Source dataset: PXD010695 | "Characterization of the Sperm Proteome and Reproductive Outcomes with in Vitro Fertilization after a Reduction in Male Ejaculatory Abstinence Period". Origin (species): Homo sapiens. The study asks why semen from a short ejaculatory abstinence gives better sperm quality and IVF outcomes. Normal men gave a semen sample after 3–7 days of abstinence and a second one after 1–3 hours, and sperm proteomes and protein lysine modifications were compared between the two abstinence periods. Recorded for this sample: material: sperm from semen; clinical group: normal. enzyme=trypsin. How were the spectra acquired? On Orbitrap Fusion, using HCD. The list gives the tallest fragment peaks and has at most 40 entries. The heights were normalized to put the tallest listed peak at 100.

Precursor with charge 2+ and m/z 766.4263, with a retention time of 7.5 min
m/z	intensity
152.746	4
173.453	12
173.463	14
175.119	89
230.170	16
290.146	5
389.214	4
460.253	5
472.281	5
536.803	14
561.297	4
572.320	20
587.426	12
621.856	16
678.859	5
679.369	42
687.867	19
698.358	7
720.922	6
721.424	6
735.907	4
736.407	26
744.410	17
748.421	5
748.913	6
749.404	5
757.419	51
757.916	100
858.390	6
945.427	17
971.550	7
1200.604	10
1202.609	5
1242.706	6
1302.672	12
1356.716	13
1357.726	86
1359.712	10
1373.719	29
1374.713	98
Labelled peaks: y1 = 175.119, y2 = 290.146, y3 = 389.214, y4 = 460.253, y5 = 561.297, y6 = 698.358, y7 = 858.390, y8 = 945.427, b1 = 587.426, b4 = 971.550, b5++ = 536.803, b6++ = 572.320, b7 = 1242.706, b7++ = 621.856, b8 = 1357.726, b8++ = 679.369, precursor-H2O++ = 757.419, precursor-NH3++ = 757.916, intact tag = 230.170
Possible sequences: {"(tmt)-K(tmt)SC(cam)HTAVDR": 0.99}
Mods: a TMT 6/10/11-plex tag on the N-terminus, a TMT 6/10/11-plex tag on K1 and carbamidomethylation on C3 | Precursor mass error: +2.5 ppm | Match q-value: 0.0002 | Precursor neutral mass: 1530.838 Da | Stretches of unproven order: none